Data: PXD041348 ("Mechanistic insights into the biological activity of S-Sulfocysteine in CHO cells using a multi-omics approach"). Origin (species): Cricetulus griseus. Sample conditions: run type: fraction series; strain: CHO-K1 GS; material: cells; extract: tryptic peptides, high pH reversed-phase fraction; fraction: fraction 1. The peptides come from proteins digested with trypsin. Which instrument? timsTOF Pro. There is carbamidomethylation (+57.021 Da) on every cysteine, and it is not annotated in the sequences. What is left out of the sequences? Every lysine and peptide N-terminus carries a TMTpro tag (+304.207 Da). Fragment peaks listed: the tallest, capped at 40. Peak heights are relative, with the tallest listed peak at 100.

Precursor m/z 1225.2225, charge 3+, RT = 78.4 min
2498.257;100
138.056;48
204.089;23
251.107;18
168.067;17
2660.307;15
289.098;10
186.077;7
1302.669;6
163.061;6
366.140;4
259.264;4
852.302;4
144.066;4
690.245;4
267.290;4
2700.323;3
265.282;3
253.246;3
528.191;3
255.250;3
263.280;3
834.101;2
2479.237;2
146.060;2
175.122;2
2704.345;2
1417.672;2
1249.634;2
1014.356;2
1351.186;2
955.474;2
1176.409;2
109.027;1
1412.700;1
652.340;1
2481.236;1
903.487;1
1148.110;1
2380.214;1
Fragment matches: Y1 (2498.26) | oxonium HexNAc fragment (138.06) | oxonium HexNAc (204.09) | oxonium HexNAc-2H2O (168.07) | oxonium HexNAc-H2O (186.08) | y12 (1302.67) | oxonium HexHexNAc (366.14) | oxonium HexNAc fragment (144.07) | oxonium Hex2HexNAc (528.19) | y1 (175.12) | y13 (1417.67) | Y1^2+ (1249.63) | Y2^2+ (1351.19) | y8 (903.49) | Y0^2+ (1148.11)
Match: VNASTTDPNSTVEQSALTR with an N-glycan of composition HexNAc2Hex6 (+1378.476 Da); the site is not settled
Conf.: fairly high
Other contenders: none in contention